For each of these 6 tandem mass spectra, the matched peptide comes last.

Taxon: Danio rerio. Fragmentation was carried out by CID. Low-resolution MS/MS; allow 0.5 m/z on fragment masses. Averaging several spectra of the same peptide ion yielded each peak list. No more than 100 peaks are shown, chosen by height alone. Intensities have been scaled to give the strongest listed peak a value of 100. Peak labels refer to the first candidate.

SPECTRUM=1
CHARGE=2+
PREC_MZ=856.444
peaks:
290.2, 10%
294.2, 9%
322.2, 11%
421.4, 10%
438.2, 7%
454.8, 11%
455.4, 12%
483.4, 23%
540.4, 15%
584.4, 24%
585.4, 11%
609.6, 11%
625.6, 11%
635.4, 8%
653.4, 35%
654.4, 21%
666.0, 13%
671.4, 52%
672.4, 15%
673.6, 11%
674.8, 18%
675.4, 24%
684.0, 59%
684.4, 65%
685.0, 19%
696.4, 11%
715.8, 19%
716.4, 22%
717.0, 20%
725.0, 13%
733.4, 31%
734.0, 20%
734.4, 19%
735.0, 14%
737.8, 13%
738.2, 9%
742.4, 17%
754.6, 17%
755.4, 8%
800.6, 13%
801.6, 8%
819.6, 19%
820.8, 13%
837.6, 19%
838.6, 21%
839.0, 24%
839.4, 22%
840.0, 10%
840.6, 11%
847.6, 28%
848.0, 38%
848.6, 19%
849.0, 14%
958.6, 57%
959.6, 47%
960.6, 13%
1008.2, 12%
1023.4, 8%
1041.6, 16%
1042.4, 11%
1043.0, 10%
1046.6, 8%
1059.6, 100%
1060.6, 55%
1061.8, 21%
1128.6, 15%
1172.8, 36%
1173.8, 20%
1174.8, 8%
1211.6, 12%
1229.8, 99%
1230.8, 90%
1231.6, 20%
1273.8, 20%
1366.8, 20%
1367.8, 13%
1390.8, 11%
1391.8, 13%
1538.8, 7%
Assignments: y2 322.2 | y3 421.4 | a4 455.4 | b4 483.4 | b5 540.4 | y4 584.4 | y4 iso1 585.4 | b6-H2O 635.4 | b6 653.4 | y5 671.4 | y5 iso1 672.4 | y12 2+ 684.0 | y13 2+ 733.4 | b7 754.6 | b7 iso1 755.4 | y6 800.6 | y6 iso1 801.6 | b8-H2O 837.6 | precursor-H2O 2+ 847.6 | y8 958.6 | b10 1041.6 | b10 iso1 1042.4 | y9 1059.6 | y9 iso1 1060.6 | b11 1128.6 | y10 1172.8 | y10 iso1 1173.8 | y11 1229.8 | y11 iso1 1230.8 | b12-H2O 1273.8 | y12 1366.8 | y12 iso1 1367.8 | b13 1390.8
Likeliest peptide: FVVHGLTTGESYVFR - 0.99
Modified residues: none
Bond coverage: 11 of 14
Order not shown by the fragments: F1-V2, T8-G9, F14-R15

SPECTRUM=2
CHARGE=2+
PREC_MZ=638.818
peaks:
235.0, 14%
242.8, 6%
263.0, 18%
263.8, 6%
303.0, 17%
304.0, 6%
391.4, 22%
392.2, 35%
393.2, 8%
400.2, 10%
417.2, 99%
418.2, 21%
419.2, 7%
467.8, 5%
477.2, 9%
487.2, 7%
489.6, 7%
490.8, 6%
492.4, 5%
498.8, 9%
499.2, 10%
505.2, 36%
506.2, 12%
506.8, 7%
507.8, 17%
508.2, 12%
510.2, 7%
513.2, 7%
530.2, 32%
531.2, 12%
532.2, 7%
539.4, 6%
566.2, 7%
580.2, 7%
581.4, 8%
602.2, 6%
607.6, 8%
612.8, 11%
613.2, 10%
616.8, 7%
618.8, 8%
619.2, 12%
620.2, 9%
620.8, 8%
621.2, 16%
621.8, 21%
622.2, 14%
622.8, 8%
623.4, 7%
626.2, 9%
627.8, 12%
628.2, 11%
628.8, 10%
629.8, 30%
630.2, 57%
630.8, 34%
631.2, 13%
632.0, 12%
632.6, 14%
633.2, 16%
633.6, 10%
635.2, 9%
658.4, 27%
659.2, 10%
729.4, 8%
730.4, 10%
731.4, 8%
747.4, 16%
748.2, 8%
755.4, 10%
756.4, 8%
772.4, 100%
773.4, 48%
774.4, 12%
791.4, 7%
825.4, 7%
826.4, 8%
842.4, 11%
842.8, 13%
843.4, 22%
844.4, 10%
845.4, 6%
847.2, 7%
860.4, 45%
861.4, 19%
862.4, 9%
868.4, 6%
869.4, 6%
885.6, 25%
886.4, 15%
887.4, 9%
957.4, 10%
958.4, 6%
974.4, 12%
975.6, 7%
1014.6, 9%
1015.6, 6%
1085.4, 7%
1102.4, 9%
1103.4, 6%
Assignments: a2 235.0 | b2 263.0 | y2 303.0 | b3 392.2 | b3 iso1 393.2 | y3-NH3 400.2 | y3 417.2 | y3 iso1 418.2 | a4 477.2 | b4-H2O 487.2 | b4 505.2 | b4 iso1 506.2 | y8 2+ 507.8 | y4-NH3 513.2 | y4 530.2 | y4 iso1 531.2 | y9 2+ 581.4 | b5-NH3 602.2 | b5 619.2 | precursor-H2O 2+ 630.2 | precursor-NH3 2+ 630.8 | y5 658.4 | b6-H2O 729.4 | b6 747.4 | y6-NH3 755.4 | y6 772.4 | y6 iso1 773.4 | b7-H2O 842.4 | b7-NH3 843.4 | b7-NH3 iso1 844.4 | b7 860.4 | b7 iso1 861.4 | y7-NH3 868.4 | y7 885.6 | y7 iso1 886.4 | b8-NH3 957.4 | b8-NH3 iso1 958.4 | b8 974.4 | b8 iso1 975.6 | y8 1014.6 | y8 iso1 1015.6 | b9-NH3 1085.4 | b9 1102.4 | b9 iso1 1103.4
Likeliest peptide: DFEINQLNQR - 0.99
Modified residues: none
Bond coverage: 9 of 9
Order not shown by the fragments: none

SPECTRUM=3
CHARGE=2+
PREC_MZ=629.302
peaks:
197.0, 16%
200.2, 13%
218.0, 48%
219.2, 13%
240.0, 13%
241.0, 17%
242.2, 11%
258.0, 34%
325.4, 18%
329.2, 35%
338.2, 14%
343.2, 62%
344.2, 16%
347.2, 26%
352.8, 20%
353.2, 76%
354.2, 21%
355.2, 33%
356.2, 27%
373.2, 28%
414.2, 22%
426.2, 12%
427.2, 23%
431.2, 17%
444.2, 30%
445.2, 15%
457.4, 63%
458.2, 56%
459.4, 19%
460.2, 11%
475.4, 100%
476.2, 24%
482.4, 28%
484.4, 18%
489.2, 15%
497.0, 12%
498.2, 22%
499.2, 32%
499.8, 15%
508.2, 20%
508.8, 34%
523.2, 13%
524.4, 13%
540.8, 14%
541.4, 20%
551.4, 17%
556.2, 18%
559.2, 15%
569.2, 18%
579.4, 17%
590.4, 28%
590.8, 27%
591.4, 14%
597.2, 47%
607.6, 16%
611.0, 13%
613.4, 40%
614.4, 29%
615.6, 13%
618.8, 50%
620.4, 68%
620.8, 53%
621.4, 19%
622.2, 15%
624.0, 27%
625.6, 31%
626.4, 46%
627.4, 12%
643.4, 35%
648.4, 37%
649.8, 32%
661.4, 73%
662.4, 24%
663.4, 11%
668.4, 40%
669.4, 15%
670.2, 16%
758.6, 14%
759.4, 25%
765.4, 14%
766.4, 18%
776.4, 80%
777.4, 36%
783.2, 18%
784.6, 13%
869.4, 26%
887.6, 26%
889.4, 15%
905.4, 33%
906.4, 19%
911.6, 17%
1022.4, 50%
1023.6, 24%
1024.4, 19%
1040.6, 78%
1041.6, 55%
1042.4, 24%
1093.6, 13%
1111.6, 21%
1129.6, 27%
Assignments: y2-H2O 200.2 | y2 218.0 | y3 347.2 | b3 353.2 | b3 iso1 354.2 | y4 475.4 | y4 iso1 476.2 | b4 482.4 | y5 590.4 | b5 597.2 | precursor-H2O 2+ 620.4 | y6 661.4 | y6 iso1 662.4 | b6 668.4 | b6 iso1 669.4 | b7-H2O 765.4 | b7-NH3 766.4 | y7 776.4 | y7 iso1 777.4 | b7 783.2 | y8 905.4 | y8 iso1 906.4 | b8 911.6 | b9 1040.6 | b9 iso1 1041.6 | b10-H2O 1093.6 | b10 1111.6
Likeliest peptide: Q[-17.0265]LQEDADKEAK - 0.99
Modified residues: cyclisation to pyroglutamate on Q1
Bond coverage: 8 of 10
Order not shown by the fragments: Q1-Q3

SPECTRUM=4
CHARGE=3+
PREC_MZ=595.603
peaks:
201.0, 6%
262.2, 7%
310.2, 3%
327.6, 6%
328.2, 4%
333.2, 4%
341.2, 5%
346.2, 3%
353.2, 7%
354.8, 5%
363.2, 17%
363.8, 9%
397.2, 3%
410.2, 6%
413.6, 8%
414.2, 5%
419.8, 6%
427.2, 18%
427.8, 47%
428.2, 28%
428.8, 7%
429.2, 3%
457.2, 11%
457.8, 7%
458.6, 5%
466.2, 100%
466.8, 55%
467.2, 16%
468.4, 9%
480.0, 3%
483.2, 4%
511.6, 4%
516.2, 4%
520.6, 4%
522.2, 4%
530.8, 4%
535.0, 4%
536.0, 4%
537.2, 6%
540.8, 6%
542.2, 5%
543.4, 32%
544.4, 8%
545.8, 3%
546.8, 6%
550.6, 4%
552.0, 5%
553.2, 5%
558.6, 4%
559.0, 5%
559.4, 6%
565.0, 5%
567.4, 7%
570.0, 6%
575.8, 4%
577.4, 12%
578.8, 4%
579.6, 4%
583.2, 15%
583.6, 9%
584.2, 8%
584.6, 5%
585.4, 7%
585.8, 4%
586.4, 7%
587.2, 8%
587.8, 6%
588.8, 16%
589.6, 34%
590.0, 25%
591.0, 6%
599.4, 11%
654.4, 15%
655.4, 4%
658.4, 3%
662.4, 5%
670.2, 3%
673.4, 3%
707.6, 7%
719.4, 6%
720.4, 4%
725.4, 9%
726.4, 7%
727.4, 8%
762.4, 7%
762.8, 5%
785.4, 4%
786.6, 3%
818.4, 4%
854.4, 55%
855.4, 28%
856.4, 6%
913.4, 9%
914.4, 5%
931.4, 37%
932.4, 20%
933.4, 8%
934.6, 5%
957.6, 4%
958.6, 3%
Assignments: y2 262.2 | y3 333.2 | b6 2+ 363.2 | b3 397.2 | b7 2+ 427.8 | y9 2+ 466.2 | precursor-H2O 3+ 589.6 | b5 654.4 | b5 iso1 655.4 | y6 662.4 | y7 719.4 | b6 725.4 | b7 854.4 | b7 iso1 855.4 | y9 931.4 | y9 iso1 932.4
Likeliest peptide: Q[-17.0265]REEQAEPDGTEVADK - 0.99
Modified residues: cyclisation to pyroglutamate on Q1
Bond coverage: 8 of 15
Order not shown by the fragments: Q1-E3, E4-Q5, P8-D9, T11-V13, D15-K16

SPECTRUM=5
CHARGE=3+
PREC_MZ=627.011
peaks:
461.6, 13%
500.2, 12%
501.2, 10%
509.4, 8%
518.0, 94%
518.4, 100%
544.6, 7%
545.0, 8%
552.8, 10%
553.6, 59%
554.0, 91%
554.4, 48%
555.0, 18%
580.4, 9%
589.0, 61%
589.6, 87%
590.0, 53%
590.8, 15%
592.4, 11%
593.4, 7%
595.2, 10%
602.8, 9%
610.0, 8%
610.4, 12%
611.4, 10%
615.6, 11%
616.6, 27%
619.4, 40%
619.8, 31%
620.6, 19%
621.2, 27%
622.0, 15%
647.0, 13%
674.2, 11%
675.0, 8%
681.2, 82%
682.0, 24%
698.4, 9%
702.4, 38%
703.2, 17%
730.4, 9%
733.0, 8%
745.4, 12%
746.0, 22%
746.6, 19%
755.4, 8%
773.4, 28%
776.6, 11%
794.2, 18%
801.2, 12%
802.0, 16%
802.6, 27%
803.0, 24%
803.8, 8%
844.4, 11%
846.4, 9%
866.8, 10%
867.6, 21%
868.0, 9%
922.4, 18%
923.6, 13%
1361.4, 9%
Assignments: b9 2+ 461.6 | y4-H2O 500.2 | b10-H2O 2+ 509.4 | y4 or b10 2+ 518.0 | b11-H2O 2+ 544.6 | b11 2+ 554.0 | b12-H2O 2+ 580.4 | b12 2+ 589.6 | b6 610.4 | precursor-H2O 3+ 621.2 | b14 2+ 681.2 | y6 702.4 | b15 2+ 746.0 | y7-H2O 755.4 | y7 773.4 | b16 2+ 802.6 | y8 844.4 | b17 2+ 866.8 | b9 922.4 | b9 iso1 923.6
Likeliest peptide: NPTPAELAQLAAALEIEK - 0.90
Modified residues: none
Bond coverage: 9 of 17
Order not shown by the fragments: N1-E6, L7-Q9, A13-L14

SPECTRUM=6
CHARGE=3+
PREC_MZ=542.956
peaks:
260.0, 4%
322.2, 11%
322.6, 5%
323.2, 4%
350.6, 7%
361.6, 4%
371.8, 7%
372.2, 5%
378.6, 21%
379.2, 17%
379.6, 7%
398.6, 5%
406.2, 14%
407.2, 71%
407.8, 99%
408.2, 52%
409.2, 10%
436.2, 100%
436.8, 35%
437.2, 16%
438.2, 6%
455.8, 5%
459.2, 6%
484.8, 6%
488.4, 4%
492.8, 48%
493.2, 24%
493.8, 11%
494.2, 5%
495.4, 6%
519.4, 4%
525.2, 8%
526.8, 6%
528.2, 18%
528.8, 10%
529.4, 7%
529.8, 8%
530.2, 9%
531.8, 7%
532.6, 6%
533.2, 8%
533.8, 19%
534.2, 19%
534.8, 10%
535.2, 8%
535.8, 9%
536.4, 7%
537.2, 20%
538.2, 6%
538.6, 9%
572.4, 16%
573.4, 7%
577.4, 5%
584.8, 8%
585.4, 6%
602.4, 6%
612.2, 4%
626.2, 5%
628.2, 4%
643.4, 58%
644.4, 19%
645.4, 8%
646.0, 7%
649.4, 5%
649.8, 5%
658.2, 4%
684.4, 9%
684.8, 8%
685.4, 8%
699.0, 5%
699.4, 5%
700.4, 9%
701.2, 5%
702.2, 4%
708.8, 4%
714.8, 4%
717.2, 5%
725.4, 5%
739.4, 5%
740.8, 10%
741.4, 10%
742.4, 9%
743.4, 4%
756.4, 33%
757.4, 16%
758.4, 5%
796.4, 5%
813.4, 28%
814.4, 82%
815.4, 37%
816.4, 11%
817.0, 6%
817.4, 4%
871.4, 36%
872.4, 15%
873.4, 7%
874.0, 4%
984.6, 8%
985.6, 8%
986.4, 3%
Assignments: b7 2+ 378.6 | b8 2+ 407.2 | y7 2+ 407.8 | y8 2+ 436.2 | b4 459.2 | y9 2+ 492.8 | y10 2+ 528.2 | precursor-H2O 3+ 537.2 | b5 572.4 | b5 iso1 573.4 | y11 2+ 584.8 | y5 602.4 | b6 643.4 | b6 iso1 644.4 | b13 2+ 684.4 | y6-H2O 699.4 | b14 2+ 740.8 | b7 756.4 | b7 iso1 757.4 | b8 813.4 | y7 814.4 | y7 iso1 815.4 | y8 871.4 | y8 iso1 872.4 | y9 984.6
Likeliest peptide: AC[+57.0215]VQLALGPDNEVLK - 0.99
Modified residues: carbamidomethylation on C2
Bond coverage: 8 of 14
Taxon: Danio rerio
Order not shown by the fragments: A1-Q4, P9-D10, N11-V13